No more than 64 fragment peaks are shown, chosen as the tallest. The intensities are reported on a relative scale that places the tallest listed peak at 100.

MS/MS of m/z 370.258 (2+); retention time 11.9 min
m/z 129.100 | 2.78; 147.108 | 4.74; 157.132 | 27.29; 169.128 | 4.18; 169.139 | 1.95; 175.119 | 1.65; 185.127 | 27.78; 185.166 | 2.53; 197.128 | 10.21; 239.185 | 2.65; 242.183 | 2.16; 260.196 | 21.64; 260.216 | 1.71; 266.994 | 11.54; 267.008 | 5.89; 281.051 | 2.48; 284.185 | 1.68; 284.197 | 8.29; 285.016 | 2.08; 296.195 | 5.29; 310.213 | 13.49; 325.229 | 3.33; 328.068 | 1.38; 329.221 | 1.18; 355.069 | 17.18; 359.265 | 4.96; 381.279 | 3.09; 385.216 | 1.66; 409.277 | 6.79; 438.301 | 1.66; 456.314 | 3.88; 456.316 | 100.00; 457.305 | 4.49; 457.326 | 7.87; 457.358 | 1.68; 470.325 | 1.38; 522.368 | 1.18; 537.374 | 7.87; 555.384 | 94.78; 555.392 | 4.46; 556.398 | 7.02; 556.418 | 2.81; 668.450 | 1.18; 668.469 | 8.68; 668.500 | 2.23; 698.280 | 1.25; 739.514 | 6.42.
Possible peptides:
1) ALVPVLK | leaning, 80%
2) ALVPVIK | doubtful, 20%
Observed mass: 738.501 Da
What each peak is under the best match: y2 at 260.196, y3 at 359.265, y4 at 456.316, y5 at 555.384, y6 at 668.469, b2 at 185.127, b3 at 284.197, y2-H2O at 242.183, a2 at 157.132, internal VP at 197.128, internal VPV at 296.195, internal LVP at 310.213, internal LVPV at 409.277

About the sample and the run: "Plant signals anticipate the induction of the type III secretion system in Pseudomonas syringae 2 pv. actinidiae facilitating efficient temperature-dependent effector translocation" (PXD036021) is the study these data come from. This one is from Pseudomonas syringae. Conditions of this sample: material: culture supernatant (secretome); medium: hrp-inducing minimal medium (HIM). Digested with trypsin. Instrument: TripleTOF 5600.